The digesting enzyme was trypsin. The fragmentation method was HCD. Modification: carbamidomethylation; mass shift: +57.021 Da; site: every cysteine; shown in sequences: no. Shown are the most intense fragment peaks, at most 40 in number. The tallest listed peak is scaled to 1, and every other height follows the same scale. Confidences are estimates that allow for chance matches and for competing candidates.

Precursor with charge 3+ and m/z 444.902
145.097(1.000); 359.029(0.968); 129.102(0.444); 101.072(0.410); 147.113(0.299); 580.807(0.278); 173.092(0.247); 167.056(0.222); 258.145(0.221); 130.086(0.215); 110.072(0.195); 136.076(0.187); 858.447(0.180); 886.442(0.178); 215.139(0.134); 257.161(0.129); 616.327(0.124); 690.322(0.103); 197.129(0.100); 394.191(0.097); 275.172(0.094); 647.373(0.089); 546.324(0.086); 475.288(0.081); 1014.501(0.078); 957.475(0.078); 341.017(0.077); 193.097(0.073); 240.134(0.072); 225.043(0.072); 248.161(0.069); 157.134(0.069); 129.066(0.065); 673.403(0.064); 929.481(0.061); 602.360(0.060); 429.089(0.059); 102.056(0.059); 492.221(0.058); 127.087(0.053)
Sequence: TAGYDRPTPVQK
Est. probability: 0.90
Mods: none
Elemental formula: C58H93N17O19
Calculated mass: 1331.6834 Da
Intensity explained: 52%
Bonds covered: 4 of 11
Residues the ladder does not order: G3-V10
Ions assigned:
mz,ion
147.113,y1
275.172,y2
580.807,y10(2+)
616.327,y11(2+)
173.092,b2
129.102,y1-H2O
130.086,y1-NH3
257.161,y2-H2O
258.145,y2-NH3
145.097,a2
492.221,GYDR internal
101.072,immonium Q
136.076,immonium Y